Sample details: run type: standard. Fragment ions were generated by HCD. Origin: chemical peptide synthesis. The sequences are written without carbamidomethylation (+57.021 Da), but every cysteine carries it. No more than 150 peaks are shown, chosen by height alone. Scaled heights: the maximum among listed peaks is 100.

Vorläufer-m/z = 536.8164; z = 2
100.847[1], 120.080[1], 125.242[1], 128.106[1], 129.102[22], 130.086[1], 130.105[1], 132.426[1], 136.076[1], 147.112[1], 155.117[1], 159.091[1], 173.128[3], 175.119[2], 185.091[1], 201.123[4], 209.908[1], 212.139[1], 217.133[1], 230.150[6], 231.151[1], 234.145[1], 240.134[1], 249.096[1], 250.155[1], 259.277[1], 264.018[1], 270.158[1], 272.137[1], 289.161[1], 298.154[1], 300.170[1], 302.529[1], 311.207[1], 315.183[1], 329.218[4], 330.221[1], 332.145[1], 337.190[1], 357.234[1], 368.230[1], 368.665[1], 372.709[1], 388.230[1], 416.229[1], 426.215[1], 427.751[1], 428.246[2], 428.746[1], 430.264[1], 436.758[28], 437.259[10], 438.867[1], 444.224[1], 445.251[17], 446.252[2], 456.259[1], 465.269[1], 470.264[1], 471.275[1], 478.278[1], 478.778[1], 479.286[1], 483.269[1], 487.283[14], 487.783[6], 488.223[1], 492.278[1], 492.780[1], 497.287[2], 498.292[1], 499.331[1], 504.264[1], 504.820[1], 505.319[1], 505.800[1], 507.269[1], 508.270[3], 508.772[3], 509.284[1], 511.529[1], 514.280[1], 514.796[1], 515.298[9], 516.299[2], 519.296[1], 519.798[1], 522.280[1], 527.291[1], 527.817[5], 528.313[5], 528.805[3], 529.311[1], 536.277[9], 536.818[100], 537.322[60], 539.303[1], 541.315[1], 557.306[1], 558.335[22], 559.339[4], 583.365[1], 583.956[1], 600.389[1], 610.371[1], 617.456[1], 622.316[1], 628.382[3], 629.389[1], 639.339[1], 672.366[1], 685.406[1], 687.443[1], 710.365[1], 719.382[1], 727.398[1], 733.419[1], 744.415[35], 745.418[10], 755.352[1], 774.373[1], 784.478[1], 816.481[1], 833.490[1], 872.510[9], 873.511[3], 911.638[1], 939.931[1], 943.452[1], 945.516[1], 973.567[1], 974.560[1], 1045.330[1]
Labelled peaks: y1 +R at 175.119, y2 +N at 289.161, y3 +V at 388.230, y4 +G at 445.251, y5 +I at 558.335, y6 +W at 744.415, y6++ at 372.709, y7 +K at 872.510, y7++ at 436.758, y8++ +T at 487.283, b2 +VT at 201.123, b3 +K at 329.218, b4 +W at 515.298, b5 +I at 628.382, b6 +G at 685.406, b7 +V at 784.478, y2-NH3 at 272.137, y5-NH3 at 541.315, y7-NH3++ at 428.246, y8-H2O++ at 478.278, b3-H2O at 311.207, b4-H2O at 497.287, b5-H2O at 610.371, a2 at 173.128, a5 at 600.389, p++ at 536.818, internal TK-H2O at 212.139, internal TK at 230.150, internal WI at 300.170, internal KW at 315.183, internal TKW at 416.229, internal WIGV at 456.259, internal TKWI at 529.311, Imm-W at 159.091, internal TK isotope at 231.151, b3 isotope at 330.221, y7-NH3++ isotope at 428.746, y7++ isotope at 437.259, y4 isotope at 446.252, y8-H2O++ isotope at 478.778, y8++ isotope at 487.783, b4-H2O isotope at 498.292, b4 isotope at 516.299, p++ isotope at 537.322, y5 isotope at 559.339, b5 isotope at 629.389, y6 isotope at 745.418, y7 isotope at 873.511
Call: VTKWIGVNR (99%)
PTMs: none
Formula: C49H81N15O12
Calculated monoisotopic mass: 1071.6189 Da
Stretches of unproven order: none